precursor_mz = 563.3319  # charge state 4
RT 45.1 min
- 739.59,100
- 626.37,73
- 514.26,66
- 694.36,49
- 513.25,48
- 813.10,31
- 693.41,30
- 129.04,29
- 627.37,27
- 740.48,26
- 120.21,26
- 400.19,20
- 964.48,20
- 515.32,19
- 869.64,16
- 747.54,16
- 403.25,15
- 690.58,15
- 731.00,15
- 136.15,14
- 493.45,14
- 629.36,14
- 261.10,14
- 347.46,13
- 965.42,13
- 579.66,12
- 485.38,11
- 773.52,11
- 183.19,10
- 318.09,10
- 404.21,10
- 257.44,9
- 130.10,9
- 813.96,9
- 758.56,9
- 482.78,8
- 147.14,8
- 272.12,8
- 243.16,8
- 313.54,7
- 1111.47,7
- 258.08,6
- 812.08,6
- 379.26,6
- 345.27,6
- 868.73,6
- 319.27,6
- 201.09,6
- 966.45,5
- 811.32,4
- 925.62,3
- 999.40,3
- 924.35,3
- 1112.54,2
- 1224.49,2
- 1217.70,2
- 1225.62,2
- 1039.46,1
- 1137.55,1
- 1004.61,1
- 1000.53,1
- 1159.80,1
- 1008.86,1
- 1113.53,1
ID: RGSVLLFPSRPGLLKDPGVGGK (0.99)
Modified residues: none | Molecular formula: C102H172N30O27 | Monoisotopic mass: 2249.3008 Da | Error: -1.0 ppm | Matched intensity: 59% | Backbone bonds with an ion: 11 of 21 | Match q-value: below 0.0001 | Taxon: Homo sapiens | Neutral mass: 2249.298 Da | Stretches of unproven order: R1-V4, P8-R10, G12-L14, P17-V19
Ion assignments: 739.59 = y15^2+ | 626.37 = b6 | 514.26 = y6 | 513.25 = b5 | 813.10 = y16^2+ | 129.04 = a1 or y1-H2O | 627.37 = b6 13C | 400.19 = b4 | 515.32 = y6 13C | 869.64 = y17^2+ | 747.54 = b14^2+ | 493.45 = y15^3+ | 629.36 = y7 | 261.10 = y3 | 347.46 = y11^3+ | 773.52 = b7 | 147.14 = y1 | 243.16 = y3-H2O | 313.54 = b6^2+ | 258.08 = y6^2+ | 379.26 = y8^2+ | 201.09 = b4^2+ | 811.32 = b15^2+ | 1137.55 = y12

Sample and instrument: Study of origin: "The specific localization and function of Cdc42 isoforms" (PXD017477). Sample species: Homo sapiens. Cleavage enzyme: trypsin. Spectra were acquired by HCD fragmentation; the instrument was Orbitrap Fusion. The fragment scans are low resolution (about ±0.5 m/z).